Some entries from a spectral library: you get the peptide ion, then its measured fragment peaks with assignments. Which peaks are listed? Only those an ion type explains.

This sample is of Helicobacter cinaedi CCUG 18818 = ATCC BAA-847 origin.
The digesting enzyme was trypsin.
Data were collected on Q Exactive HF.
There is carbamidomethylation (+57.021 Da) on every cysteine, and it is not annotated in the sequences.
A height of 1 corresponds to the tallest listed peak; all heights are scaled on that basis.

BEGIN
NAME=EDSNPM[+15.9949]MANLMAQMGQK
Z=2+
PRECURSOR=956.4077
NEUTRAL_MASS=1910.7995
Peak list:
1020.4872 ... 1.00 [y9]
1091.5195 ... 0.89 [y10]
129.1022 ... 0.81 [y1-18]
733.8344 ... 0.75 [y13^2]
662.3264 ... 0.72 [y6]
147.1126 ... 0.71 [y1]
1222.5597 ... 0.60 [y11]
463.2371 ... 0.45 [y4]
130.0864 ... 0.43 [y1-17]
793.3652 ... 0.33 [y7]
104.0538 ... 0.21 [imm(M)]
END
Probability correct: 95%

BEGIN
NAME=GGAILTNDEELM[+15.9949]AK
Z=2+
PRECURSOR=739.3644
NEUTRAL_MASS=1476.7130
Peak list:
271.1762 ... 1.00 [a4]
299.1713 ... 0.89 [b4]
1066.4761 ... 0.84 [y9]
186.0875 ... 0.76 [b3]
1002.4714 ... 0.74 [y9-64]
129.1025 ... 0.69 [y1-18]
1179.5603 ... 0.67 [y10]
365.1856 ... 0.44 [y3]
965.4203 ... 0.40 [y8]
901.4253 ... 0.38 [y8-64]
147.1127 ... 0.31 [y1]
736.3536 ... 0.23 [y6]
851.3828 ... 0.21 [y7]
787.3819 ... 0.21 [y7-64]
301.1856 ... 0.18 [y3-64]
218.1495 ... 0.18 [y2]
478.2653 ... 0.18 [y4]
130.0863 ... 0.18 [y1-17]
414.2704 ... 0.11 [y4-64]
607.3110 ... 0.11 [y5]
242.1498 ... 0.07 [int. GAI]
543.3138 ... 0.07 [y5-64]
END
Probability correct: 99%

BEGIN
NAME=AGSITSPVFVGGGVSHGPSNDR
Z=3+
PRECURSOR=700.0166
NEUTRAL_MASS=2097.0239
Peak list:
1139.5193 ... 1.00 [y12]
791.3914 ... 0.53 [y16^2]
645.2939 ... 0.44 [y6]
693.3323 ... 0.43 [y14^2]
1238.5872 ... 0.40 [y13]
197.1286 ... 0.33 [int. PV]
344.1965 ... 0.32 [int. PVF]
1385.6539 ... 0.28 [y14]
869.3848 ... 0.27 [y8]
169.1335 ... 0.26 [int. PV-28]
216.0978 ... 0.26 [b3]
570.2631 ... 0.26 [y12^2]
1082.4994 ... 0.23 [y11]
619.7963 ... 0.19 [y13^2]
834.9092 ... 0.19 [y17^2]
885.4314 ... 0.19 [y18^2]
782.3563 ... 0.19 [y7]
175.1191 ... 0.17 [y1]
173.1283 ... 0.17 [int. SI-28]
284.1579 ... 0.17 [int. SPV]
198.0873 ... 0.16 [b3-18]
588.2733 ... 0.15 [y5]
187.1441 ... 0.13 [int. IT-28]
129.1024 ... 0.13 [int. VG-28]
311.1713 ... 0.12 [b4-18]
431.2304 ... 0.11 [int. SPVF]
1025.4761 ... 0.10 [y10]
219.1493 ... 0.09 [int. VF-28]
201.1236 ... 0.09 [int. SI]
742.8690 ... 0.08 [y15^2]
266.1495 ... 0.08 [int. SPV-18]
299.1360 ... 0.07 [int. PSN]
215.1387 ... 0.07 [int. IT]
385.2068 ... 0.07 [int. TSPV]
443.2671 ... 0.07 [int. PVFV]
120.0808 ... 0.07 [imm(F)]
499.2535 ... 0.06 [b6-18]
1122.5088 ... 0.06 [y12-18+i]
157.0968 ... 0.06 [int. VG]
185.0922 ... 0.06 [int. SP]
129.0661 ... 0.06 [b2]
412.2184 ... 0.06 [b5-18]
968.4535 ... 0.06 [y9]
110.0717 ... 0.05 [imm(H)]
403.2324 ... 0.05 [int. VFVG]
1121.5009 ... 0.05 [y12-18]
247.1430 ... 0.05 [int. VF]
END
Probability correct: 99%

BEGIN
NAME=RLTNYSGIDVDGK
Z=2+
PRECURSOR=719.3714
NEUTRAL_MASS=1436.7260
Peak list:
1020.5108 ... 1.00 [b9]
204.1344 ... 0.69 [y2]
1234.6062 ... 0.51 [b11]
319.1612 ... 0.34 [y3]
129.1024 ... 0.26 [y1-18]
792.3998 ... 0.21 [b7]
418.2295 ... 0.19 [y4]
147.1129 ... 0.17 [y1]
877.4891 ... 0.16 [a8]
1003.4865 ... 0.14 [b9-17]
905.4871 ... 0.12 [b8]
1119.5795 ... 0.12 [b10]
1291.6244 ... 0.11 [b12]
186.1237 ... 0.11 [y2-18]
130.0864 ... 0.11 [y1-17]
533.2559 ... 0.10 [y5]
710.8604 ... 0.08 [precursor-17^2]
735.3822 ... 0.08 [b6]
710.3672 ... 0.08 [precursor-18^2]
187.1081 ... 0.08 [y2-17]
1217.5908 ... 0.07 [b11-17]
648.3450 ... 0.07 [b5]
301.1514 ... 0.06 [y3-18]
620.3545 ... 0.05 [a5]
400.2179 ... 0.05 [y4-18]
215.1015 ... 0.04 [int. DV]
485.2845 ... 0.04 [b4]
286.1402 ... 0.03 [int. GID]
515.2465 ... 0.03 [y5-18]
373.1718 ... 0.03 [int. SGID]
703.3604 ... 0.03 [y7]
707.3834 ... 0.02 [a6]
790.3975 ... 0.02 [y8]
371.2409 ... 0.02 [b3]
1002.5096 ... 0.02 [b9-18]
1263.6410 ... 0.02 [a12]
136.0755 ... 0.02 [imm(Y)]
143.1180 ... 0.02 [int. GI-28]
171.1126 ... 0.02 [int. GI]
1091.5861 ... 0.02 [a10]
258.1454 ... 0.02 [int. SGI]
330.1301 ... 0.02 [int. DVD]
1216.5938 ... 0.01 [b11-18]
END
Probability correct: 99%